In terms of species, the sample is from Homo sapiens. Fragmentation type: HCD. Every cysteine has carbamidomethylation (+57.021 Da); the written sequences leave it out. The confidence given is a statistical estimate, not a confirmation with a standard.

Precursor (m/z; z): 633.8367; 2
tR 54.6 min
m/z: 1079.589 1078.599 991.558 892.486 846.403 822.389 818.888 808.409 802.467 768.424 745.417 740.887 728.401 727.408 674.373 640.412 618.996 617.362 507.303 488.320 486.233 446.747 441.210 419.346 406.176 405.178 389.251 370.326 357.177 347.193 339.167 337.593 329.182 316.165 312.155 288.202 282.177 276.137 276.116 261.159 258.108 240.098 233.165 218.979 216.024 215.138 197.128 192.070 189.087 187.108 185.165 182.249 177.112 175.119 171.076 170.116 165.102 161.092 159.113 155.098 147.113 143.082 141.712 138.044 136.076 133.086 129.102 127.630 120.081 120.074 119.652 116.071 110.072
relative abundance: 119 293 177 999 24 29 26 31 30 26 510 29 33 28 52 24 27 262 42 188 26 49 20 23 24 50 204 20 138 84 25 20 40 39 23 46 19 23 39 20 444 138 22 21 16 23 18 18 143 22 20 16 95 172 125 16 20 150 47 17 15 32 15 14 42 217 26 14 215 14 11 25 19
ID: TSSVFQEVTLR - confident
Modified residues: none | Formula: C55H91N15O19 | Precursor mass error: -2.1 ppm | Bond coverage: 9 of 10 | Organism: Homo sapiens
Interpreted peaks: imm F 120.08; int. SV-CO 159.11; a2 161.09; b2-H2O 171.08; y1 175.12; int. SV 187.11; b2 189.09; int. TL-H2O 197.13; int. TL 215.14; b3-H2O 258.11; b3 276.12; y2 288.20; b4-H2O 357.18; y3 389.25; int. FQE 405.18; y7++ 446.75; y4 488.32; y5 617.36; y6-H2O 727.41; y6-NH3 728.40; y6 745.42; y7 892.49; y8 991.56; y9 1078.60